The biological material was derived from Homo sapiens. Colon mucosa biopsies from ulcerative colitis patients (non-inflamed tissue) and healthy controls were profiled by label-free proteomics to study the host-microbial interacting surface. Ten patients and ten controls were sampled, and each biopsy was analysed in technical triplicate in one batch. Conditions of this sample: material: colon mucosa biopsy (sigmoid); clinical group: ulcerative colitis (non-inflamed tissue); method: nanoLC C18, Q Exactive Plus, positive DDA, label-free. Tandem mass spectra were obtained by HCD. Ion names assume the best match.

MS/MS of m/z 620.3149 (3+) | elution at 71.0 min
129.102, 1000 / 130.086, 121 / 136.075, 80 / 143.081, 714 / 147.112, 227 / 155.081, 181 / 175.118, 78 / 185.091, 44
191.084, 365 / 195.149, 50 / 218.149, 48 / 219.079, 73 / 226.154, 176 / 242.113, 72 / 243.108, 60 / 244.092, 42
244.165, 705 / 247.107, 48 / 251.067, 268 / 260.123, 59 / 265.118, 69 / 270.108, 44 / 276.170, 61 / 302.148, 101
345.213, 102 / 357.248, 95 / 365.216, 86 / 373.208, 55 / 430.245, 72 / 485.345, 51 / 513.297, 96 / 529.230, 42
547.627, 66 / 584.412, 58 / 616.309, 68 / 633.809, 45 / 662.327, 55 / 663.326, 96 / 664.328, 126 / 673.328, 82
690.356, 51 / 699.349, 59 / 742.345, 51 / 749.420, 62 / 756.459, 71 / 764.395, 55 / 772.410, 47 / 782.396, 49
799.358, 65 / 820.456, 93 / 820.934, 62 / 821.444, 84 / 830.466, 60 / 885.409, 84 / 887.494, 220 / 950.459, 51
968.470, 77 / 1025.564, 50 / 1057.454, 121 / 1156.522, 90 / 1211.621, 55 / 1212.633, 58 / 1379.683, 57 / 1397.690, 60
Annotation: 147.112 y1 +K | 244.165 y2 +P | 357.248 y3 +L | 485.345 y4 +K | 584.412 y5 +V | 756.459 y7 +GD | 1025.564 y10 +GPD | 1211.621 y12 +GE | 772.410 y15++ +GFK | 820.934 y16++ +P | 547.627 y16+++ | 219.079 b2 +SM | 129.102 y1-H2O | 130.086 y1-NH3 | 226.154 y2-H2O | 191.084 a2 | 244.092 internal GEG | 270.108 internal GPD | 302.148 internal PGF | 430.245 internal PGFK | 616.309 internal PGFKGE | 1212.633 y12 isotope
Call: SMPGFKGEGPDGDVKLPK
Confidence: very high
PTMs: none
Formula: C82H131N21O26S
Calculated mass: 1857.9295 Da
Precursor error: -3.6 ppm
Observed mass: 1857.923 Da